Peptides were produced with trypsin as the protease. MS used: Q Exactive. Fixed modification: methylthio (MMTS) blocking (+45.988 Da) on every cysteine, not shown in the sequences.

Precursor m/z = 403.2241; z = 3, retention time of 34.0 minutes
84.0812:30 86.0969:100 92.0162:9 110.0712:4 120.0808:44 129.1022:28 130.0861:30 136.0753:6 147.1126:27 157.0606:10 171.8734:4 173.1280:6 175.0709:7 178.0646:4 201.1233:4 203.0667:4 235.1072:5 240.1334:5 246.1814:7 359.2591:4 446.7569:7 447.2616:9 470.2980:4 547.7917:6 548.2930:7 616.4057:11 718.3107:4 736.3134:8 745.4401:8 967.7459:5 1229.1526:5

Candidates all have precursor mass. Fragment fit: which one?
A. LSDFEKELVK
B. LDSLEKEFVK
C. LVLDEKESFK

A - LSDFEKELVK.

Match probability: 0.99
Fragment annotation: 84.0812 = imm K-NH3, 86.0969 = imm L/I, 120.0808 = imm F, 129.1022 = y1-H2O+, 130.0861 = y1-NH3+, 147.1126 = y1+, 173.1280 = a2+, 175.0709 = int SD-CO, 201.1233 = b2+, 203.0667 = int SD, 246.1814 = y2+, 359.2591 = y3+, 446.7569 = y7++, 470.2980 = y4-H2O+, 547.7917 = y9++, 548.2930 = y9++ 13C, 616.4057 = y5+, 745.4401 = y6+